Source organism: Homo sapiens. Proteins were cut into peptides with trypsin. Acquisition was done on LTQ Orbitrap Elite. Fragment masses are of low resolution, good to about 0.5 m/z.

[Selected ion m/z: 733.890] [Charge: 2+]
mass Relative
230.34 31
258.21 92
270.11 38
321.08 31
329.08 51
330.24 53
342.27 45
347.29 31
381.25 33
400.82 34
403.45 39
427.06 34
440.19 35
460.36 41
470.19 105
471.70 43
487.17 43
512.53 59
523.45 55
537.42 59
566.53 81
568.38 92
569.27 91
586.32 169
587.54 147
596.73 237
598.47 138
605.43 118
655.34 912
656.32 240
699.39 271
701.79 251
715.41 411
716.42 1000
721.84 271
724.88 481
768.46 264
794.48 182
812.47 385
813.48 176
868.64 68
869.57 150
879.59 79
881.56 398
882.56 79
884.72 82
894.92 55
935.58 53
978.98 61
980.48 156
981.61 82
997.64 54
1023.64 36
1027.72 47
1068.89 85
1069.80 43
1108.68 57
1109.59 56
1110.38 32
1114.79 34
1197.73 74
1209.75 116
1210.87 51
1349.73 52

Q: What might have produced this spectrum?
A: {"AWTQVLLGQAEDK(+8.01)": "99%"}

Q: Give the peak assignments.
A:
258.21 → b2
270.11 → y2
381.25 → y3-H2O
470.19 → y4 or b4-NH3
487.17 → b4
568.38 → b5-H2O
586.32 → b5
598.47 → y5
605.43 → y11 2+
655.34 → y6
656.32 → y6 isotope
699.39 → b6
724.88 → precursor-H2O 2+
768.46 → y7
794.48 → b7-H2O
812.47 → b7
813.48 → b7 isotope
869.57 → b8
881.56 → y8
882.56 → y8 isotope
980.48 → y9 or b9-NH3
997.64 → b9
1108.68 → y10
1197.73 → b11
1209.75 → y11
1210.87 → y11 isotope